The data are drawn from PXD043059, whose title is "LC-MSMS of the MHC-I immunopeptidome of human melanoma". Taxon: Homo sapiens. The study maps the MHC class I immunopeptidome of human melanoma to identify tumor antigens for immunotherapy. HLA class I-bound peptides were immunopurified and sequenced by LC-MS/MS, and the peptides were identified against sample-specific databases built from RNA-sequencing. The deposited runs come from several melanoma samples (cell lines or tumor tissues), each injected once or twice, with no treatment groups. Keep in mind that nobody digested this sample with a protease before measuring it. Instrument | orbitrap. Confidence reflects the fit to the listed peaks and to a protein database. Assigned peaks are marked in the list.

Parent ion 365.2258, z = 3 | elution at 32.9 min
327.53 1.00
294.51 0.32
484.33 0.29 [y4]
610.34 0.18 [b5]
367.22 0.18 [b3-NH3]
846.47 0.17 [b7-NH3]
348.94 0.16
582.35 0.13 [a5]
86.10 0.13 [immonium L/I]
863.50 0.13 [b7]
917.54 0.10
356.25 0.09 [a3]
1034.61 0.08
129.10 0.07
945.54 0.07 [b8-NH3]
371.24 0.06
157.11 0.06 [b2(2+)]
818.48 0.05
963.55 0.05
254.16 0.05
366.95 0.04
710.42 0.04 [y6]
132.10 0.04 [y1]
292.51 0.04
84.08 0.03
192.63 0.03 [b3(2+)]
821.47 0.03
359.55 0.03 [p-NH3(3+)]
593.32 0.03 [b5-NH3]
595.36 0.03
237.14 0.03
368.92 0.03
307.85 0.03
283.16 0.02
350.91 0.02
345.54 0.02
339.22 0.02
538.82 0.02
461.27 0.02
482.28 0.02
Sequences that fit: {"RRAPEPRVI": "very strong"}
PTMs: none | Precursor error: +3.6 ppm | Explained intensity: 40% | Cleavages seen: 5 of 8 | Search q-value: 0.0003 | Species: Homo sapiens | Residues the ladder does not order: P4-E5, P6-R7